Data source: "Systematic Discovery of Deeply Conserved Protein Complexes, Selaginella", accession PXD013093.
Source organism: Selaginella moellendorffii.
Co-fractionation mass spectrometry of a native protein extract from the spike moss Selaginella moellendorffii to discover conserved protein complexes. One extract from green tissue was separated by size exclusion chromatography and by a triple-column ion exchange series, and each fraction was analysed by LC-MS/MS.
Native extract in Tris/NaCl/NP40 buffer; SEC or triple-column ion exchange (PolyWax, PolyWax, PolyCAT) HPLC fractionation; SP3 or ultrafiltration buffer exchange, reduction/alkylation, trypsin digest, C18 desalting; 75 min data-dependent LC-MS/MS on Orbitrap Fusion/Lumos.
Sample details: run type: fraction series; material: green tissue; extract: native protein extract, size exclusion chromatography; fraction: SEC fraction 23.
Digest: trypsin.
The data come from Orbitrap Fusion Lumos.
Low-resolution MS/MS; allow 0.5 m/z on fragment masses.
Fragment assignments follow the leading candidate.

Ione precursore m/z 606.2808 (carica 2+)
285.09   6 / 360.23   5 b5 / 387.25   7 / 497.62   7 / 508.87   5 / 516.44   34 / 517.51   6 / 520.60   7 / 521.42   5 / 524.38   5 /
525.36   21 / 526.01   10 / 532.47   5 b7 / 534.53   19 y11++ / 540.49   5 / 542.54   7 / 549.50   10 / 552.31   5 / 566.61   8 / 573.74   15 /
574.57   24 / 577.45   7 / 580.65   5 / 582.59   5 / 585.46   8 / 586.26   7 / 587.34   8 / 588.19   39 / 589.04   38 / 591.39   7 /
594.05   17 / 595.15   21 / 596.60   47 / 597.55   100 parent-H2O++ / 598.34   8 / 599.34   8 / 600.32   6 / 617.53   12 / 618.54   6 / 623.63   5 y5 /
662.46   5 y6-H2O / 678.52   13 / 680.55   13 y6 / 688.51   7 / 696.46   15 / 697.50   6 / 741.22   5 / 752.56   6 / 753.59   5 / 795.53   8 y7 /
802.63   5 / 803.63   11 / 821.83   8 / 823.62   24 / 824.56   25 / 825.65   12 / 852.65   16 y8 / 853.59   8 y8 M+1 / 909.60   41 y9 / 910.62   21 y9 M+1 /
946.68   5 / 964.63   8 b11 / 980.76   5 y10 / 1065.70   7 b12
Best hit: GSSAGGDGFEVTK
Estimated probability: 99%
Alternative assignments: none
Explained intensity: 31%
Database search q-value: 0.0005
Source protein: OBG-type G domain-containing protein (SELMODRAFT_118203, D8QNY3)
Position in protein: 47-59
Taxon: Selaginella moellendorffii
Measured neutral mass: 1210.547 Da